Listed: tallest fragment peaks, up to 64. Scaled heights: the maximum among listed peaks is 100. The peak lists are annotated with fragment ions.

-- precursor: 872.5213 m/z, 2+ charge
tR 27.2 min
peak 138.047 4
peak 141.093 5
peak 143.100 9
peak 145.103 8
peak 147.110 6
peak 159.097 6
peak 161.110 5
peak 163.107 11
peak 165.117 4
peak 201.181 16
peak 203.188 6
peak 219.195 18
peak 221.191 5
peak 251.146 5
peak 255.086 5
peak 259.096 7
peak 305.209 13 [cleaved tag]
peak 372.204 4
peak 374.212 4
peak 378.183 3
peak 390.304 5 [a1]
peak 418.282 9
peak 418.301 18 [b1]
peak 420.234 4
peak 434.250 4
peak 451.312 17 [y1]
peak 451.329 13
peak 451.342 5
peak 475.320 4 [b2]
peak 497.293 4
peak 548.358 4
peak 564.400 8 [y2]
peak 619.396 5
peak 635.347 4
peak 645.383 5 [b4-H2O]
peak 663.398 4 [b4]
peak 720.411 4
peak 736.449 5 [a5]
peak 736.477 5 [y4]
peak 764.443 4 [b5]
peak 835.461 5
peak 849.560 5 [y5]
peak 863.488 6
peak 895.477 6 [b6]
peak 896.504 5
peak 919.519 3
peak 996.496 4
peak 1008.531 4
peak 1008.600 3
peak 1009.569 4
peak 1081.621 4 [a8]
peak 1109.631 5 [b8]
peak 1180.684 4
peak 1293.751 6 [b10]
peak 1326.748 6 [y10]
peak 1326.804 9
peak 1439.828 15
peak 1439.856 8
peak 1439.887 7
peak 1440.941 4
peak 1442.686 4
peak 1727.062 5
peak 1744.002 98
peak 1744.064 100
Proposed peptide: [iTRAQ8plex]-IGSTTMLTAIK[iTRAQ8plex]
Probability correct: 99%
Modified residues: an iTRAQ 8-plex tag on the N-terminus and an iTRAQ 8-plex tag on K11 | Molecular formula: C63[13C]14H138N18[15N]2O22S | Precursor error: -8.3 ppm | Intensity explained: 21% | Bond coverage: 9 of 10 | Protein: Ribosomal RNA-processing protein 43 (Ahy_A06g026779, A0A445CLN9) | Location: 67-77 | Stretches of unproven order: S3-T4

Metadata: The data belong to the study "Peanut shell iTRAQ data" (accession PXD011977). Sample origin: Arachis hypogaea. Digested with trypsin. Source instrument: TripleTOF 5600.